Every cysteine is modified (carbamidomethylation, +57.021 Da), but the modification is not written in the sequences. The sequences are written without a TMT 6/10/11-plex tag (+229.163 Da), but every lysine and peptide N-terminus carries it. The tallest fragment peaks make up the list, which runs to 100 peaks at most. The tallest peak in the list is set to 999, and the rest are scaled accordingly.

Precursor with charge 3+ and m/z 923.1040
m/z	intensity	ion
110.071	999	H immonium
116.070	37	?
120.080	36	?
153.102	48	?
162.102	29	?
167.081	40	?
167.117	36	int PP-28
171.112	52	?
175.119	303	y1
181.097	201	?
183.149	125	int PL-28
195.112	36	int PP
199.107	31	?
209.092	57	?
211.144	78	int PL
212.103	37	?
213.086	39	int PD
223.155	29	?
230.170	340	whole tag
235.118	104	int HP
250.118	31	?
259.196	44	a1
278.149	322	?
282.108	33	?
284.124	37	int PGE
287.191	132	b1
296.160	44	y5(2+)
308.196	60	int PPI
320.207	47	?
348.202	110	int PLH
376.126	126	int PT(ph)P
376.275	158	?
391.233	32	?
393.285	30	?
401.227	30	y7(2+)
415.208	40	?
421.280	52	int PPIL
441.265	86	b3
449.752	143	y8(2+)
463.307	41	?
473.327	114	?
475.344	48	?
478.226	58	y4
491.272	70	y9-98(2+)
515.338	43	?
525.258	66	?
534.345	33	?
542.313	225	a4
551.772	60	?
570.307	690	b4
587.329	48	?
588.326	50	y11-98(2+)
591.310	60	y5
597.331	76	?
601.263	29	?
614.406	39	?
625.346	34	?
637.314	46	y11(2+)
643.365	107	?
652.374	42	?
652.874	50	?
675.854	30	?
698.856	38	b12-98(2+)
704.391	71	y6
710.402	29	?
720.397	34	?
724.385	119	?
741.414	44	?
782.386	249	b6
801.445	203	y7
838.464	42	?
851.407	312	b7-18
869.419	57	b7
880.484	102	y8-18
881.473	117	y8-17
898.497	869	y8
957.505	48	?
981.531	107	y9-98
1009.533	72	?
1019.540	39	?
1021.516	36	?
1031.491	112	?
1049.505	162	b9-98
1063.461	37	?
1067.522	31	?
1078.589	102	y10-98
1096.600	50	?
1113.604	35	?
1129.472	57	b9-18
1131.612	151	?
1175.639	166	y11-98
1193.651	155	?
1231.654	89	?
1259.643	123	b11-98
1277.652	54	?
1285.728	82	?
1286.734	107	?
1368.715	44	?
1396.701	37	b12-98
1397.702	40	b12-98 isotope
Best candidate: GPGEPDSPT(ph)PLHPPT(ph)PPILSTDR
Estimated probability: 75%
Other candidates: GPGEPDS(ph)PTPLHPPT(ph)PPILSTDR, probability 20%
Localization is not certain.
Protein: Histone-lysine N-methyltransferase 2A (KMT2A, Q03164) | Precursor neutral mass: 2766.290 Da

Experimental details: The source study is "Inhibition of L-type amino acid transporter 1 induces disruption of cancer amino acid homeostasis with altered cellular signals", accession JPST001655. Sampled organism(s): Homo sapiens. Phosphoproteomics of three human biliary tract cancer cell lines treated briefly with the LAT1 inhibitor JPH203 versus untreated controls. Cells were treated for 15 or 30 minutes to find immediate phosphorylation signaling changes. Conditions of this sample: material: biliary tract cancer cells; strain: KKU-100; time: 15 min; extract: Fe(III)-IMAC phosphopeptide enrichment. Protease used: trypsin. MS used: Q Exactive.